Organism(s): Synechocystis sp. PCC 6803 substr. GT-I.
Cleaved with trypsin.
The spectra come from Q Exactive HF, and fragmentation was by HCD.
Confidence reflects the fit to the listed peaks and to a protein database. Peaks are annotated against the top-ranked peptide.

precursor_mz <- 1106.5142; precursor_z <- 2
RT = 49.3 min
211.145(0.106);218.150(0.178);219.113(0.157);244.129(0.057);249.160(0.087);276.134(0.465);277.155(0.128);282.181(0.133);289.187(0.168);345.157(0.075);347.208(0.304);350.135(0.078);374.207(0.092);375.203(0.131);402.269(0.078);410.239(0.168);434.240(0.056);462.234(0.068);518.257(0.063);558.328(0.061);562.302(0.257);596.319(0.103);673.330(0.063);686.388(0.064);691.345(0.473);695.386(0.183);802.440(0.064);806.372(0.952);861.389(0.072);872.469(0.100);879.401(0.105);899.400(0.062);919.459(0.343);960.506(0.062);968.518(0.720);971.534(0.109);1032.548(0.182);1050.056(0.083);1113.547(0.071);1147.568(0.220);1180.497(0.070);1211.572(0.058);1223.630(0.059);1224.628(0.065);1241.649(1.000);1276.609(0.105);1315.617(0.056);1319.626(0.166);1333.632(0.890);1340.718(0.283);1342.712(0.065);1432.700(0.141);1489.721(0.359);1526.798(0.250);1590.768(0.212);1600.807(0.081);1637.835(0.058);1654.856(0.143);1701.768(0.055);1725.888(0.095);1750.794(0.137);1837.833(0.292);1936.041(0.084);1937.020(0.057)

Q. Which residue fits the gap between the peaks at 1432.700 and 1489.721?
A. The separation is 57.021, consistent with glycine (G) at residue mass 57.021.

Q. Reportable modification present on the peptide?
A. Yes, this peptide has carbamidomethylation on C6, deamidation on N15 and carbamidomethylation on C17.

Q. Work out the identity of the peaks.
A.
* 806.372 = y7
* 1333.632 = y12
* 691.345 = y6
* 276.134 = b3
* 1489.721 = y14
* 919.459 = y8
* 347.208 = a4
* 1837.833 = y17
* 562.302 = y5
* 1147.568 = y10
* 1590.768 = y15
* 1032.548 = y9
* 218.150 = y2
* 289.187 = y3
* 219.113 = b2
* 1432.700 = y13
* 1750.794 = y16
* 375.203 = b4
* 1276.609 = y11
* 879.401 = b9
* 402.269 = y4
* 345.157 = int(C(cam)LA)
* 861.389 = b9-H2O
* 1180.497 = b12
* 462.234 = b5
* 673.330 = y6-H2O
* 244.129 = int(GVS)
* 1315.617 = y12-H2O
* 434.240 = a5

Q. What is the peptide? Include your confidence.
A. FAGVSC(cam)TGVGEDIIN(deam)EC(cam)LAAK
ID confidence: firm, 99%

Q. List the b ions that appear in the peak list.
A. b2, b3, b4, b5, b9 and b12.

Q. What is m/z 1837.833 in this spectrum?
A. m/z 1837.833 is labelled y17, which refers to the last 17 residues (SCTGVGEDIINECLAAK), charge 1+.

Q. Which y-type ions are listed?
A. y2, y3, y4, y5, y6, y7, y8, y9, y10, y11, y12, y13, y14, y15, y16 and y17.